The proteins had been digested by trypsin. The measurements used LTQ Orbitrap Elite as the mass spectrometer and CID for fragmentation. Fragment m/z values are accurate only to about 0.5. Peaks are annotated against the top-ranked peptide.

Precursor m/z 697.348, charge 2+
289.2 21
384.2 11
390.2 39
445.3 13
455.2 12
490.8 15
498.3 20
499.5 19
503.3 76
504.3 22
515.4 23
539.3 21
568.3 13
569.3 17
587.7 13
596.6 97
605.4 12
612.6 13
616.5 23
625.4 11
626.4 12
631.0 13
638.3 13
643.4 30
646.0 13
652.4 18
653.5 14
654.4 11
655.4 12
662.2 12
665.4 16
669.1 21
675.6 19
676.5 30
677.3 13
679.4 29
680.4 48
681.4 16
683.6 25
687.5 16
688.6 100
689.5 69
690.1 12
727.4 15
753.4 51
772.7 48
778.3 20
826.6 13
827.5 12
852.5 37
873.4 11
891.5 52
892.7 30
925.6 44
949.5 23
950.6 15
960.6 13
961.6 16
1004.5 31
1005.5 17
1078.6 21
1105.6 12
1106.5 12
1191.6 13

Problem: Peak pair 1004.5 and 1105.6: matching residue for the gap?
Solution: Between the peaks lies a gap of 101.1, matching threonine (T), for which the residue mass is 101.0.

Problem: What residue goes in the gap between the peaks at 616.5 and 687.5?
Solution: The spacing of 71.0 matches alanine (A), whose residue mass is 71.0.

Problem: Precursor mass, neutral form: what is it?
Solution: The m/z less the proton mass (1.00728), all multiplied by 2, is 1392.681 Da.

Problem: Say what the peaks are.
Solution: 289.2 [y3], 390.2 [y4], 445.3 [b4], 503.3 [y5], 504.3 [y5 isotope], 596.6 [y11 2+], 616.5 [y6], 687.5 [y7], 688.6 [precursor-H2O 2+], 778.3 [b7], 873.4 [b8-H2O], 891.5 [b8], 949.5 [y9], 950.6 [y9 isotope], 1004.5 [b9], 1005.5 [b9 isotope], 1078.6 [y10], 1105.6 [b10], 1191.6 [y11]

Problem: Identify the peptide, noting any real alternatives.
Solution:
1. AMLEDM[+15.9949]AILTGGR (firm, 99%)

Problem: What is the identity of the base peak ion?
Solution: m/z 688.6 represents precursor-H2O 2+, namely the whole peptide after loss of water.

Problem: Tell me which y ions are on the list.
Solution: y3, y4, y5, y6, y7, y9, y10 and y11.